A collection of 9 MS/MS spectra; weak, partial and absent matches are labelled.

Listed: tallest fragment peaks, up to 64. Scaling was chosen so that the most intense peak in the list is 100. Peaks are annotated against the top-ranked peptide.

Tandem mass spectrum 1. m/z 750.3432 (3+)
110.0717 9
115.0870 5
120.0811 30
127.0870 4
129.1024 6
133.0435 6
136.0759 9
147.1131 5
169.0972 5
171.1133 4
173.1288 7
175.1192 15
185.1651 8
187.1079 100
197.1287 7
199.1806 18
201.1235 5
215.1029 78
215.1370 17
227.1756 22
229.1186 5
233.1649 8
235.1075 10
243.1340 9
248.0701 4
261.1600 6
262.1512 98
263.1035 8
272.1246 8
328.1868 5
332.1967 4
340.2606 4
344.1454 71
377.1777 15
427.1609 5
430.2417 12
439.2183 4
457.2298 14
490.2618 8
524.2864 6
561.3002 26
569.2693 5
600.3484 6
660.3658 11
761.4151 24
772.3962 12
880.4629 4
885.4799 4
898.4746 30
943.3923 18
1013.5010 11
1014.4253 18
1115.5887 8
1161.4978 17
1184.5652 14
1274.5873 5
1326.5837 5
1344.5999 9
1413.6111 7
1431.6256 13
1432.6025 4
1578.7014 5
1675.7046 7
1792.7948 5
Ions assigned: 175.1192 = y(1); 262.1512 = y(2); 377.1777 = y(3); 490.2618 = y(4); 561.3002 = y(5); 660.3658 = y(6); 761.4151 = y(7); 898.4746 = y(8); 1013.5010 = y(9); 1184.5652 = y(11); 1344.5999 = y(12); 1431.6256 = y(13); 1578.7014 = y(14); 1792.7948 = y(16); 215.1029 = b(2); 344.1454 = b(3); 457.2298 = b(4); 880.4629 = y(8)-H2O; 1326.5837 = y(12)-H2O; 1413.6111 = y(13)-H2O; 1675.7046 = y(15)-H2O; 439.2183 = b(4)-H2O; 187.1079 = a(2); 171.1133 = int(VA); 173.1288 = int(TV-CO); 201.1235 = int(TV); 215.1370 = int(EI-CO); 229.1186 = int(VE); 235.1075 = int(FS); 243.1340 = int(EI); 248.0701 = int(SC[Carbamidomethyl]); 263.1035 = int(DF); 328.1868 = int(IVD); 110.0717 = imm(H); 120.0811 = imm(F); 133.0435 = imm(C(cam))
Proposed peptide: DVEIVDFSC[Carbamidomethyl]GNN[Deamidated]HTVAIDSR
Match probability: 0.95
Chemical formula: C93H145N27O36S; Species: Spodoptera frugiperda

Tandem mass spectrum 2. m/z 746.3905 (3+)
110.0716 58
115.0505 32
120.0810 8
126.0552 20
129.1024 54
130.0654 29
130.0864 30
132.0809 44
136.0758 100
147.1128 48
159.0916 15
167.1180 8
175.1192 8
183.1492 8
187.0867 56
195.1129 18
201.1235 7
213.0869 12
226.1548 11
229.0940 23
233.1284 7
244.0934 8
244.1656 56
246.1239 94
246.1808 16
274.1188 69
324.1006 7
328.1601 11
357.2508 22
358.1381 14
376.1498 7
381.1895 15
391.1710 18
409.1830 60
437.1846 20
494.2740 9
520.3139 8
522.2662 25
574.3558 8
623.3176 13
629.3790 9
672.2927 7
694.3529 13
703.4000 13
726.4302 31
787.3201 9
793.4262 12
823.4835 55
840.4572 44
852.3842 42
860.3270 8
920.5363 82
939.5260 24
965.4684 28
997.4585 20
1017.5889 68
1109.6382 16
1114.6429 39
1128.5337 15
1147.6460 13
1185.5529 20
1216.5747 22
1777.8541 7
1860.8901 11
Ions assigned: 147.1128 = y(1); 246.1808 = y(2); 574.3558 = y(5); 703.4000 = y(6); 840.4572 = y(7); 939.5260 = y(8); 1109.6382 = y(10); 409.1830 = b(4); 522.2662 = b(5); 623.3176 = b(6); 852.3842 = b(9); 965.4684 = b(10); 1128.5337 = b(11); 1185.5529 = b(12); 1777.8541 = b(17); 129.1024 = y(1)-H2O; 130.0864 = y(1)-NH3; 391.1710 = b(4)-H2O; 1860.8901 = b(18)-H2O; 381.1895 = a(4); 494.2740 = a(5); 110.0716 = imm(H); 136.0758 = imm(Y)
Proposed peptide: [Formyl]-VGSHITGGDLYGIVHENTLVK
Match probability: 0.70

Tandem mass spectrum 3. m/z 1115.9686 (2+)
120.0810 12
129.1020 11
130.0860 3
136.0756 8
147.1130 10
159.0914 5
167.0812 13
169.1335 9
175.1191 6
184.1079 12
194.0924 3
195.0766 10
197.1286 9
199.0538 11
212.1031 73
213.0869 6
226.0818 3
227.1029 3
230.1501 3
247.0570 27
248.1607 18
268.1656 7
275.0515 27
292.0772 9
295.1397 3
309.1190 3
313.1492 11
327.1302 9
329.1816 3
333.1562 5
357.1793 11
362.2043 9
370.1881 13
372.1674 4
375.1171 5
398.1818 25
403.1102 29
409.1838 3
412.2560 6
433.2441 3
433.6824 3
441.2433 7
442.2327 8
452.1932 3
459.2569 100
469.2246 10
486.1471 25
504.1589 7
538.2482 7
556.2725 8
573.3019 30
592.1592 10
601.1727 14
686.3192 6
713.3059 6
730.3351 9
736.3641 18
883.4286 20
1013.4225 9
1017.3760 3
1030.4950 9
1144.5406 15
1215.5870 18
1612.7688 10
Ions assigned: 147.1130 = y(1); 248.1607 = y(2); 362.2043 = y(3); 459.2569 = y(4); 573.3019 = y(5); 736.3641 = y(6); 883.4286 = y(7); 1030.4950 = y(8); 1144.5406 = y(9); 1215.5870 = y(10); 1612.7688 = y(13); 275.0515 = b(2); 403.1102 = b(3); 504.1589 = b(4); 129.1020 = y(1)-H2O; 130.0860 = y(1)-NH3; 230.1501 = y(2)-H2O; 441.2433 = y(4)-H2O; 442.2327 = y(4)-NH3; 556.2725 = y(5)-NH3; 486.1471 = b(4)-H2O; 601.1727 = b(5)-H2O; 247.0570 = a(2); 375.1171 = a(3); 184.1079 = int(PN-CO); 212.1031 = int(PN); 213.0869 = int(DP); 295.1397 = int(PNT-H2O); 313.1492 = int(PNT); 327.1302 = int(DPN); 333.1562 = int(ANF); 372.1674 = int(NWA); 398.1818 = int(PNW); 730.3351 = int(PNWANF); 120.0810 = imm(F); 136.0756 = imm(Y); 159.0914 = imm(W)
Proposed peptide: C[Pyro-carbamidomethyl]MQTDPNWANFFYNPNTK
Match probability: 0.75

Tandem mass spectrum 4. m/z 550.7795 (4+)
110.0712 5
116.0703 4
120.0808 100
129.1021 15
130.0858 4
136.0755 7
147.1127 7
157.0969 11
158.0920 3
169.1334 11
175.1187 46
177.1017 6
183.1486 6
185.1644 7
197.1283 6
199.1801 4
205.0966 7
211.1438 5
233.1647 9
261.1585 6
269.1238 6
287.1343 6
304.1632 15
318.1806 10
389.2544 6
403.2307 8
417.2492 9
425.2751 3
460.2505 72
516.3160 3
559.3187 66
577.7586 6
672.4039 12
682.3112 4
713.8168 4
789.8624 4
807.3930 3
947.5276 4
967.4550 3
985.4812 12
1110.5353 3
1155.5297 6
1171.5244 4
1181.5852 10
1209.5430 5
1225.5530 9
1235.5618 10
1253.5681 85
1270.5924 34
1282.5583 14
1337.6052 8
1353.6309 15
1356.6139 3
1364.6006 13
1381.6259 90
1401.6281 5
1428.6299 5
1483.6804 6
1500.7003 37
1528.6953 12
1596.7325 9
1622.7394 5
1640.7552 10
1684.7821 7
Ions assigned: 175.1187 = y(1); 403.2307 = y(3); 460.2505 = y(4); 559.3187 = y(5); 672.4039 = y(6); 947.5276 = y(8); 1684.7821 = y(15); 157.0969 = b(2); 304.1632 = b(3); 417.2492 = b(4); 516.3160 = b(5); 1253.5681 = b(12); 1381.6259 = b(13); 1528.6953 = b(14); 158.0920 = y(1)-NH3; 287.1343 = y(2)-NH3; 1235.5618 = b(12)-H2O; 1364.6006 = b(13)-NH3; 129.1021 = a(2); 389.2544 = a(4); 1353.6309 = a(13); 1500.7003 = a(14); 169.1334 = int(VP-CO); 177.1017 = int(GF-CO); 197.1283 = int(VP); 205.0966 = int(GF); 233.1647 = int(FI-CO); 261.1585 = int(FI); 318.1806 = int(GFI); 120.0808 = imm(F)
Proposed peptide: VGFIVPVEGTTDQFLVGVER with a calcium ion in place of two protons (+37.947 Da); the site is not settled
Match probability: 0.90

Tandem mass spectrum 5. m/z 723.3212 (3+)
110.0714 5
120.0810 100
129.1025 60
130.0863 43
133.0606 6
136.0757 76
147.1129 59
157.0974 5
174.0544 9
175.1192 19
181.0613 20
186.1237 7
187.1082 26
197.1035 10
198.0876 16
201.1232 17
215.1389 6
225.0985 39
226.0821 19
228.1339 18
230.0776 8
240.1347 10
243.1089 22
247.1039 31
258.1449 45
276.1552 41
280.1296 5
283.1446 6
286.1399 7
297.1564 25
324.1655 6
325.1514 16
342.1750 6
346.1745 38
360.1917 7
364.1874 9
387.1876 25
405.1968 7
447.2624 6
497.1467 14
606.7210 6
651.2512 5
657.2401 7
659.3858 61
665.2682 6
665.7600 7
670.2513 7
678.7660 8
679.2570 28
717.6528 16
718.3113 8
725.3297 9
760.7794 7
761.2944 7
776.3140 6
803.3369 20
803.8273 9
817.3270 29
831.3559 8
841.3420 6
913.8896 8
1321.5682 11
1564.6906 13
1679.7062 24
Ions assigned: 147.1129 = y(1); 276.1552 = y(2); 405.1968 = y(3); 1564.6906 = y(13); 1679.7062 = y(14); 913.8896 = y(15)++; 243.1089 = b(2); 342.1750 = b(3); 129.1025 = y(1)-H2O; 130.0863 = y(1)-NH3; 258.1449 = y(2)-H2O; 387.1876 = y(3)-H2O; 831.3559 = y(14)-H2O++; 225.0985 = b(2)-H2O; 226.0821 = b(2)-NH3; 324.1655 = b(3)-H2O; 325.1514 = b(3)-NH3; 717.6528 = precursor-NH3+++; 120.0810 = imm(F); 136.0757 = imm(Y)
Proposed peptide: QNVFDDFQAAAEYLIEEK and a calcium ion in place of two protons (+37.947 Da), position not fixed by the fragments
Match probability: 0.40

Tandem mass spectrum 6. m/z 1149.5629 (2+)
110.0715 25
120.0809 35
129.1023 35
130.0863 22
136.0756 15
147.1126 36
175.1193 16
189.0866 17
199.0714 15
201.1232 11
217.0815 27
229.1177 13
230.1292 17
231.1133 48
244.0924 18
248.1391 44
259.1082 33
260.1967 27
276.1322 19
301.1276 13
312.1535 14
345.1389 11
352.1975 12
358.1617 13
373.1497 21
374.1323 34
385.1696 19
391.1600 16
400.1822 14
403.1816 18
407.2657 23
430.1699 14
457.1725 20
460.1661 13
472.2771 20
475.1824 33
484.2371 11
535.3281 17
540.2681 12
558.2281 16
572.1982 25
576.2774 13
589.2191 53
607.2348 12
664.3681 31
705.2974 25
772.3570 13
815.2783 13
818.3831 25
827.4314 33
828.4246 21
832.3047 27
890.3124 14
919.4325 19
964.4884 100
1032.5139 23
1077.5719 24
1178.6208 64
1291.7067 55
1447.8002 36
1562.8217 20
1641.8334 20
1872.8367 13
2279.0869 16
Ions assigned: 147.1126 = y(1); 260.1967 = y(2); 407.2657 = y(3); 535.3281 = y(4); 664.3681 = y(5); 827.4314 = y(6); 964.4884 = y(7); 1077.5719 = y(8); 1178.6208 = y(9); 1291.7067 = y(10); 1447.8002 = y(12); 1562.8217 = y(13); 276.1322 = b(2); 391.1600 = b(3); 607.2348 = b(5); 129.1023 = y(1)-H2O; 130.0863 = y(1)-NH3; 259.1082 = b(2)-NH3; 373.1497 = b(3)-H2O; 374.1323 = b(3)-NH3; 475.1824 = b(4)-NH3; 589.2191 = b(5)-H2O; 832.3047 = b(7)-H2O; 890.3124 = b(8)-NH3; 1872.8367 = b(16)-H2O; 248.1391 = a(2); 189.0866 = int(DT-CO); 199.0714 = int(DT-H2O); 217.0815 = int(DT); 244.0924 = int(DQ); 301.1276 = int(HY); 345.1389 = int(TDQ); 352.1975 = int(TIH); 400.1822 = int(QDGV); 430.1699 = int(HYE); 460.1661 = int(DTDQ); 558.2281 = int(HYEQ); 110.0715 = imm(H); 120.0809 = imm(F); 136.0756 = imm(Y)
Proposed peptide: QFDTDQDGVITIHYEQFLK picked at isotope +1
Match probability: 0.99
Chemical formula: C104H153N25O34

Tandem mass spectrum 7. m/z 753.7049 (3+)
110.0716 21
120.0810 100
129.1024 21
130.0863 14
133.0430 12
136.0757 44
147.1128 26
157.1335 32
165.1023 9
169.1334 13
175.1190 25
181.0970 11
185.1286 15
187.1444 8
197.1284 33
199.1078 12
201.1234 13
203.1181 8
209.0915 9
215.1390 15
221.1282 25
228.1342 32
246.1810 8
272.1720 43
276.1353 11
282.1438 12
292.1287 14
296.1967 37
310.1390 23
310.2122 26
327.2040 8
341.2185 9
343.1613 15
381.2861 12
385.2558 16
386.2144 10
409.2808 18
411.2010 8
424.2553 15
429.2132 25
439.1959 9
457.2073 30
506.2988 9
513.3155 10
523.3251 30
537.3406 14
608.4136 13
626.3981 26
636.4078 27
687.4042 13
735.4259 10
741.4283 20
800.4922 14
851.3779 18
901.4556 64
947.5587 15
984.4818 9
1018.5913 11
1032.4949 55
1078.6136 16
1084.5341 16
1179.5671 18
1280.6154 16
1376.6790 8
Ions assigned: 147.1128 = y(1); 246.1810 = y(2); 687.4042 = y(6); 800.4922 = y(7); 947.5587 = y(8); 1018.5913 = y(9); 851.3779 = b(7); 129.1024 = y(1)-H2O; 130.0863 = y(1)-NH3; 343.1613 = int(LND); 120.0810 = imm(F); 133.0430 = imm(C(cam)); 136.0757 = imm(Y)
Proposed peptide: KESDYEVQC[Carbamidomethyl]TAFLNDLVVK picked at isotope +1
Match probability: 0.90
Chemical formula: C99H156N24O34S

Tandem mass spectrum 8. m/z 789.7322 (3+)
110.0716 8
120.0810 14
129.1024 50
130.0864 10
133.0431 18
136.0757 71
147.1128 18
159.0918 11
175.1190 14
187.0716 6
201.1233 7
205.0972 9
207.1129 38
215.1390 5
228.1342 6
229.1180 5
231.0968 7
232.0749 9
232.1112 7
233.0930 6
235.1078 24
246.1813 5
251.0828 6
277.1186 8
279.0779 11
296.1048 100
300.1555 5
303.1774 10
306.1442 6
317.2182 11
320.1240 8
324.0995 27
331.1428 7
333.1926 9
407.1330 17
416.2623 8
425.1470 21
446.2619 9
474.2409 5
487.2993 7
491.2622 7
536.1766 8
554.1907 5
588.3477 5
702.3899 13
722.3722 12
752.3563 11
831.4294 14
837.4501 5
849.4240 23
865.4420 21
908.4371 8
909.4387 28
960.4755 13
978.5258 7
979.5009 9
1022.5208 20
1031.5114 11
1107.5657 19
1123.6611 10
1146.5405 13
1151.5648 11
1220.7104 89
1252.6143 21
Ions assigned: 175.1190 = y(1); 303.1774 = y(2); 416.2623 = y(3); 487.2993 = y(4); 588.3477 = y(5); 702.3899 = y(6); 831.4294 = y(7); 960.4755 = y(8); 1031.5114 = y(9); 1146.5405 = y(10); 201.1233 = b(2); 752.3563 = b(7); 865.4420 = b(8); 978.5258 = b(9); 1107.5657 = b(10); 837.4501 = a(8); 110.0716 = imm(H)
Proposed peptide: TVLHEGDLLEIDAEENTAIQR picked at isotope +1
Match probability: 0.99
Chemical formula: C100H164N28O38

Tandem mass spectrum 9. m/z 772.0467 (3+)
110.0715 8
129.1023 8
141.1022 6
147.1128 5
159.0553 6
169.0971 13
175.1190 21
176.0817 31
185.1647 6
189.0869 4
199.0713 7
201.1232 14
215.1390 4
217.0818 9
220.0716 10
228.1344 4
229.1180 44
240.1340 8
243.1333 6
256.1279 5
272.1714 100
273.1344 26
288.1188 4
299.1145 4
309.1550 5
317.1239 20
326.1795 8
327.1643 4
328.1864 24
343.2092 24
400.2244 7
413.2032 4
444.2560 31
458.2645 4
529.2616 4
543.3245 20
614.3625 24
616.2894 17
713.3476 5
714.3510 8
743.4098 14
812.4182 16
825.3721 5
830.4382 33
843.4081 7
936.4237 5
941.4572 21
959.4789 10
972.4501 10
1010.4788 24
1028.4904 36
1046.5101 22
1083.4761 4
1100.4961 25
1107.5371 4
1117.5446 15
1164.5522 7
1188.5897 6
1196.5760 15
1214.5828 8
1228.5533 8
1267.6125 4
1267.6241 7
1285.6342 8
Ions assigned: 175.1190 = y(1); 343.2092 = y(3); 444.2560 = y(4); 543.3245 = y(5); 614.3625 = y(6); 743.4098 = y(7); 830.4382 = y(8); 959.4789 = y(9); 1046.5101 = y(10); 1117.5446 = y(11); 1188.5897 = y(12); 1285.6342 = y(13); 400.2244 = b(4); 529.2616 = b(5); 616.2894 = b(6); 713.3476 = b(7); 812.4182 = b(8); 941.4572 = b(9); 1028.4904 = b(10); 1196.5760 = b(12); 1267.6125 = b(13); 326.1795 = y(3)-NH3; 1267.6241 = y(13)-H2O; 169.0971 = b(2)-NH3; 256.1279 = b(5)-H2O++; 1010.4788 = b(10)-H2O; 1107.5371 = b(11)-H2O; 189.0869 = int(ES-CO); 199.0713 = int(ES-H2O); 201.1232 = int(VT); 217.0818 = int(ES); 229.1180 = int(VE); 240.1340 = int(PAA); 288.1188 = int(ASE); 327.1643 = int(SPAA); 413.2032 = int(VESP); 714.3510 = b(7) 13C
Proposed peptide: KGDVESPVESPAASESEAVTPAR picked at isotope +1
Match probability: 0.99
Chemical formula: C96H157N27O39

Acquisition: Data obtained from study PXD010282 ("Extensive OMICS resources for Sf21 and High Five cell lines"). Species in the dataset: Spodoptera frugiperda and Trichoplusia ni. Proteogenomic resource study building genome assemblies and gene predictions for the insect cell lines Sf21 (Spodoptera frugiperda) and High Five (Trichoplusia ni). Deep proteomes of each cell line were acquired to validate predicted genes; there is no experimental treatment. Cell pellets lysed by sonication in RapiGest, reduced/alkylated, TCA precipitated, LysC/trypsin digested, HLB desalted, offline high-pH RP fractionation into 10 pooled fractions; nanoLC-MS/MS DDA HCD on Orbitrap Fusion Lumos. Digested with trypsin. Charge deconvolution was applied to those fragments whose charge was readable.